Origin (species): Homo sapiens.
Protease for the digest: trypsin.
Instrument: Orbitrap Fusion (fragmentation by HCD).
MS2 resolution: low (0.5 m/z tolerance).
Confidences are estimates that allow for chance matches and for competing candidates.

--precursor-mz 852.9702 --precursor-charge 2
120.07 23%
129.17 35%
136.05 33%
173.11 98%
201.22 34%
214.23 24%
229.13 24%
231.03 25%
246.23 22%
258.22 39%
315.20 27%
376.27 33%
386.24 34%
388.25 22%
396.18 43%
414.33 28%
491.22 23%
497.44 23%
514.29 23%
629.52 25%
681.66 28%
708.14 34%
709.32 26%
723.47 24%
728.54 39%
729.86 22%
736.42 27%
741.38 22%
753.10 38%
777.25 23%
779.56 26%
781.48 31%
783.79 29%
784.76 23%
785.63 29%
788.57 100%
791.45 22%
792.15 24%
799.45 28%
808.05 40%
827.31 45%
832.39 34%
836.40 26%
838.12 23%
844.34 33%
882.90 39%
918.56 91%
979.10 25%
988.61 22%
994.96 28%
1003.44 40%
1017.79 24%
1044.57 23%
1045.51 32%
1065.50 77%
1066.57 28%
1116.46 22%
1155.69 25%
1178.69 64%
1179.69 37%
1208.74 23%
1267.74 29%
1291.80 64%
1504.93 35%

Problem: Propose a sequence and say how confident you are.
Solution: SIGGVILFHETLYQK (0.99)

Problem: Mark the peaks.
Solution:
120.07 immonium F
129.17 y(1)-H2O
136.05 immonium Y
173.11 a(2)
201.22 b(2)
258.22 b(3)
315.20 b(4)
414.33 b(5)
753.10 y(13) 2+
781.48 y(6)
844.34 precursor-H2O 2+
918.56 y(7)
1065.50 y(8)
1066.57 y(8) M+1
1178.69 y(9)
1179.69 y(9) M+1
1267.74 b(12)
1291.80 y(10)
1504.93 y(13)

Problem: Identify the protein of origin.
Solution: Fructose-bisphosphate aldolase B (ALDOB, P05062), residues 73 to 87.